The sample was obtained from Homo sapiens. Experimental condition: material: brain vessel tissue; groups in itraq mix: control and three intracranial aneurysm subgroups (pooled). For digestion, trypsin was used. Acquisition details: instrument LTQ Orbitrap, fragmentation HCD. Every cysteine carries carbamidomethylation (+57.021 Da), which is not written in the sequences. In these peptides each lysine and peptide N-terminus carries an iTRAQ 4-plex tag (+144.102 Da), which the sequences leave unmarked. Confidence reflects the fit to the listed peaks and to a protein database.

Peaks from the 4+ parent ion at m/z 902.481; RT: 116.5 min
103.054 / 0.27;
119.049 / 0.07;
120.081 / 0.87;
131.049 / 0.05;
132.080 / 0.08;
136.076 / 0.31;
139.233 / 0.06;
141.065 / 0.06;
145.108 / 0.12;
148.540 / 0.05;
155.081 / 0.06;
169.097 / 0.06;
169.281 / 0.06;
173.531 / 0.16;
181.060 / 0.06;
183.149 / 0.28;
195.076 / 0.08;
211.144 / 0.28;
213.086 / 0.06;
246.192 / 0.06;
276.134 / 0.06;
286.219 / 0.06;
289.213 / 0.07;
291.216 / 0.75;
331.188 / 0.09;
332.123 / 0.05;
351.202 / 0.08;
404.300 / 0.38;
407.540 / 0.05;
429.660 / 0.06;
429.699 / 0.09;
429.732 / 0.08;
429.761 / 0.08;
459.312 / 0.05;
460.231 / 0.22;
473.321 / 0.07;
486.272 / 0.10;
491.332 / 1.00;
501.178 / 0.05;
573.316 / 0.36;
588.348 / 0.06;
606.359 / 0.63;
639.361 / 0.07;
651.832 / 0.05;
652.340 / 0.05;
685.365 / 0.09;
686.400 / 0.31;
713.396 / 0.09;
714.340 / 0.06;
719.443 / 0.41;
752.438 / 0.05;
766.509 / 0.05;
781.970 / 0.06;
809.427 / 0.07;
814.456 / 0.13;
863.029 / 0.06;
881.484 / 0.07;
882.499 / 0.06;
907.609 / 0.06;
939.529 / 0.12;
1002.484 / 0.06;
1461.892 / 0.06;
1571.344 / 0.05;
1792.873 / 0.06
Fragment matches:
- y1 +K, 291.216
- y2 +L, 404.300
- y3 +S, 491.332
- y4 +D, 606.359
- y5 +I, 719.443
- y6 +Y, 882.499
- y7 +G, 939.529
- b1 +W, 331.188
- b2 +E, 460.231
- b3 +L, 573.316
- b4 +L, 686.400
- b5 +Q, 814.456
- y3-H2O, 473.321
- y4-H2O, 588.348
- int. PI-CO, 183.149
- int. PI, 211.144
- int. FQ, 276.134
- int. PIFQ, 486.272
- Imm-F, 120.081
- Imm-Y, 136.076
- whole tag, 145.108
Candidate peptides: {"WELLQQM(+15.99)NVGTRPINLEPIFQGYIDSLK": "fairly high"}
Calculated mass: 3605.9160 Da; Explained intensity: 69%; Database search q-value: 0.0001; Precursor neutral mass: 3605.895 Da; Residues the ladder does not order: Q6-Q21